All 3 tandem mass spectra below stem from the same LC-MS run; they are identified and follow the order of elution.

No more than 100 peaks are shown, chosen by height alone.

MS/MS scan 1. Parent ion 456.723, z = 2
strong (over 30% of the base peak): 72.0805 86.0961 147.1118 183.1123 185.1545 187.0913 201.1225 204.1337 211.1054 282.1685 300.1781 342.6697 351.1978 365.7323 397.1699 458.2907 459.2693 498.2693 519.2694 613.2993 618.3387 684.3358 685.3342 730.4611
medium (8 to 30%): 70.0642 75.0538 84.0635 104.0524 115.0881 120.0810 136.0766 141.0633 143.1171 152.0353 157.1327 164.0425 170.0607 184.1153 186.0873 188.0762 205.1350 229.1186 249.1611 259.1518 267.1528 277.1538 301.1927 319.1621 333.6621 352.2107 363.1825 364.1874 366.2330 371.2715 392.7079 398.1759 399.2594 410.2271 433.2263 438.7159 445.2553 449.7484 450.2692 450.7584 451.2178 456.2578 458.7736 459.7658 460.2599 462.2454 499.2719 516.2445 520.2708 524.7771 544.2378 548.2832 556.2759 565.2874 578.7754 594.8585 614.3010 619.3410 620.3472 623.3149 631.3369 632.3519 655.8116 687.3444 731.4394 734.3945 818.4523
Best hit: EVADFFGK
Probability: 99%
Theoretical neutral mass: 911.4389 Da; Matched intensity: 36%; Bond coverage: 6 of 7
Peak labels:
72.0805: immonium V
120.0810: immonium F
147.1118: y(1)
201.1225: a(2)
204.1337: y(2)
205.1350: y(2) 13C
211.1054: b(2)-H2O
229.1186: b(2)
333.6621: y(6)-H2O++
342.6697: y(6)++
351.1978: y(3)
397.1699: b(4)-H2O
398.1759: b(4)-H2O 13C
498.2693: y(4)
499.2719: y(4) 13C
544.2378: b(5)-H2O
613.2993: y(5)
614.3010: y(5) 13C
684.3358: y(6)
685.3342: y(6) 13C

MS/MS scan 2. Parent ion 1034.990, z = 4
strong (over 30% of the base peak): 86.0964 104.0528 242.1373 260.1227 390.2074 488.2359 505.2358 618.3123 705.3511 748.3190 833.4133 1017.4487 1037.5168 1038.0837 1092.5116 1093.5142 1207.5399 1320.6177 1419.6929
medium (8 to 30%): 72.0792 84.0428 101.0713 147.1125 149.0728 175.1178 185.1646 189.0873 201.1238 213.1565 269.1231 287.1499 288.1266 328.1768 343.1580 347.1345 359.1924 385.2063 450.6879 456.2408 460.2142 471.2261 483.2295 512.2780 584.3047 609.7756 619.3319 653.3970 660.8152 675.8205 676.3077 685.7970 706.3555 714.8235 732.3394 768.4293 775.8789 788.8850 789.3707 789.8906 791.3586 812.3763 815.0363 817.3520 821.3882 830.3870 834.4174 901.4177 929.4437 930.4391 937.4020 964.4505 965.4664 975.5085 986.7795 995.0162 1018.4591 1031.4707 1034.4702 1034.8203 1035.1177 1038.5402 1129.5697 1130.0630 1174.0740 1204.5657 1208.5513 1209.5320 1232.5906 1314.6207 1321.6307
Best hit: TSAVEMESTVSNLNITDAQSAQQAIQVLDGAMQSLDSQR
Probability: 90%
Theoretical neutral mass: 4135.9638 Da; Matched intensity: 52%; Bond coverage: 16 of 38
Peak labels:
72.0792: immonium V
86.0964: immonium L/I
101.0713: immonium Q
104.0528: immonium M
175.1178: y(1)
189.0873: b(2)
201.1238: int. TV
260.1227: b(3)
359.1924: b(4)
385.2063: int. VLDG
390.2074: y(3)
488.2359: b(5)
505.2358: y(4)
618.3123: y(5)
660.8152: y(12)++
705.3511: y(6)
706.3555: y(6) 13C
748.3190: b(7)
833.4133: y(7)
834.4174: y(7) 13C
964.4505: y(8)
1017.4487: b(10)-H2O
1018.4591: b(10)-H2O 13C
1092.5116: y(10)
1093.5142: y(10) 13C
1207.5399: y(11)
1208.5513: y(11) 13C
1320.6177: y(12)
1321.6307: y(12) 13C
1419.6929: y(13)

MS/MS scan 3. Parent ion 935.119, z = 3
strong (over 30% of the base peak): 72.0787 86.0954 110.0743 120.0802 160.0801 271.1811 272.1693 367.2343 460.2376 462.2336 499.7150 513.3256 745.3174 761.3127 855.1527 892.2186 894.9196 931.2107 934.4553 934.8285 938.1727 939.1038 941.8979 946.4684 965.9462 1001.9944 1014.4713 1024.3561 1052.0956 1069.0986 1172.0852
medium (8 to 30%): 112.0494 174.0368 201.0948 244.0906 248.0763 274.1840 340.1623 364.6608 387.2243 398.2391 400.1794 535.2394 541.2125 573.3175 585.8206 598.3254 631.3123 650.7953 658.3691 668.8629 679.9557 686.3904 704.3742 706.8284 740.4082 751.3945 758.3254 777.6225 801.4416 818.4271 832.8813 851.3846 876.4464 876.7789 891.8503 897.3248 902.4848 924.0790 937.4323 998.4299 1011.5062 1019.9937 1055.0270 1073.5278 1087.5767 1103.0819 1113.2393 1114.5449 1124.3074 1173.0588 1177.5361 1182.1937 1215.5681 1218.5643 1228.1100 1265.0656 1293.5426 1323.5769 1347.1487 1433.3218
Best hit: MHGPEEVAFATEIFSQVEDLLGMPR
Probability: 90%
Theoretical neutral mass: 2802.3357 Da; Matched intensity: 19%; Bond coverage: 10 of 24
Peak labels:
72.0787: immonium V
86.0954: immonium L/I
120.0802: immonium F
272.1693: y(2)
460.2376: y(4)
499.7150: b(9)++
535.2394: b(10)++
573.3175: y(5)
686.3904: y(6)
706.8284: b(13)++
801.4416: y(7)
851.3846: b(8)
937.4323: b(17)++
998.4299: b(9)
1011.5062: y(9)-H2O

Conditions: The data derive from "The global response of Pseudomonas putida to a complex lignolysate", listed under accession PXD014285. Material from Pseudomonas putida KT2440 was analysed. Sample conditions: strain: KT2440; material: cell pellet; time: 10 hours. Proteolysis: trypsin. The mass spectrometer used for acquisition was 6550 iFunnel Q-TOF LC/MS.